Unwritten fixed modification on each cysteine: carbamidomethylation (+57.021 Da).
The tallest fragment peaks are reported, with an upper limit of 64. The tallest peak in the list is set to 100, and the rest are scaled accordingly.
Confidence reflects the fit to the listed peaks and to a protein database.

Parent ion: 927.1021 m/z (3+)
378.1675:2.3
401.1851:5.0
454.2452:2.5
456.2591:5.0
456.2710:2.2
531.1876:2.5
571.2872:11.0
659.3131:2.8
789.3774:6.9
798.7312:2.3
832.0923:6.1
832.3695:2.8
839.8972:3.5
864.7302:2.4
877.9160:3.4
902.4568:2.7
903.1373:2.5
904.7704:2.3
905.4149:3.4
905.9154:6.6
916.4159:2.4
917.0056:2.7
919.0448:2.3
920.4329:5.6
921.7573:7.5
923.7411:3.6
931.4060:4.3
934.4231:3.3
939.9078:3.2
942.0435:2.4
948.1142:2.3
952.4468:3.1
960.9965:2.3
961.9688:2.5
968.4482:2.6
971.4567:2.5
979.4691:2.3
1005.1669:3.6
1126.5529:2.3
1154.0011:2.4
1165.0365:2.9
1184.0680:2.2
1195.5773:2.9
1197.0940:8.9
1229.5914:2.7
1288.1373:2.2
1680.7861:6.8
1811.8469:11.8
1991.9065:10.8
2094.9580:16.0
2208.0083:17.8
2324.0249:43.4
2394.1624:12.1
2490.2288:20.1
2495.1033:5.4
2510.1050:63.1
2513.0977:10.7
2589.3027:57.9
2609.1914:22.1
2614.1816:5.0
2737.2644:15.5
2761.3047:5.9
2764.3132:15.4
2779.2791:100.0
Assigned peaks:
m/z 456.2591: b(4)+
m/z 571.2872: b(5)+
m/z 789.3774: y(7)+
m/z 902.4568: y(8)+
m/z 905.4149: y(16)++
m/z 905.9154: y(16)++ iso1
m/z 952.4468: b(9)-H2O+
m/z 961.9688: y(17)++
m/z 1154.0011: y(21)-NH3++
m/z 2094.9580: y(19)+
m/z 2324.0249: y(21)+
m/z 2510.1050: y(22)+
m/z 2609.1914: y(23)+
m/z 2779.2791: precursor+
Leading candidate: AVVWDNDGLGASYRDEEIPADLMDK, 0.90
Chemical formula: C120H183N31O43S | Monoisotopic mass: 2778.2807 Da | Mass error: +1.4 ppm | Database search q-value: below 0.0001 | Measured neutral mass: 2778.284 Da | Residues whose order the peaks leave open: A1-V2, D7-G8, G10-E17, P19-K25

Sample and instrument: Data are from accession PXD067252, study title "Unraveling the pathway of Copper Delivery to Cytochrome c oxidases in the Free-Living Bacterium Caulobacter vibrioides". Sample from Caulobacter vibrioides NA1000. Sample details: strain: NA1000; material: whole cells. Proteolysis was carried out with trypsin. Instrument for these spectra: timsTOF Pro.